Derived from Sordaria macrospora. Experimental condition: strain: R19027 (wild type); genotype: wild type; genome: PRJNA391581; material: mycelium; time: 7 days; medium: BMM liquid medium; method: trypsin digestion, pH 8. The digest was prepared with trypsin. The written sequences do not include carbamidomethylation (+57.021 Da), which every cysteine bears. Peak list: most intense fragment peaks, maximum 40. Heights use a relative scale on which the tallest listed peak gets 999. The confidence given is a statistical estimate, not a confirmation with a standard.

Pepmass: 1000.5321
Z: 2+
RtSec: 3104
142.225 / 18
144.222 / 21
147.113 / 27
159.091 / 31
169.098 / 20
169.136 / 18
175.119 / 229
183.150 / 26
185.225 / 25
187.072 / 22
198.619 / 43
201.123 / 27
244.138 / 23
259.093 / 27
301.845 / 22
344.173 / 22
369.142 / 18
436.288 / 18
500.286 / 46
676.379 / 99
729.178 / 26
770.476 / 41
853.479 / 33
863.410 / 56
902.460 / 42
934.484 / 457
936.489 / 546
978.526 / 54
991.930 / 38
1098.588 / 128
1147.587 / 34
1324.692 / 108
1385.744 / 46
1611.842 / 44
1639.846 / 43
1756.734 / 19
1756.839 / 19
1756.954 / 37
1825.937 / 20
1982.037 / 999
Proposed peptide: RSPTIQGLSSAPETTIWR, fairly confident, 90%
Modified residues: none | Error: +0.5 ppm | Explained intensity: 24% | Backbone bonds with an ion: 6 of 17 | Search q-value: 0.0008 | From protein: non-reducing end alpha-L-arabinofuranosidase (SMACR_08931, A0A8S8ZM34) | Taxon: Sordaria macrospora | Observed mass: 1999.050 Da
Annotation: {"175.119": "y1+", "676.379": "y5+", "902.460": "y7+", "1147.587": "y10+", "1756.954": "y16+", "244.138": "b2+", "853.479": "b8+", "1098.588": "b11+", "1324.692": "b13+", "1639.846": "b16+", "1825.937": "b17+", "344.173": "y2-NH3+", "159.091": "imm. W"}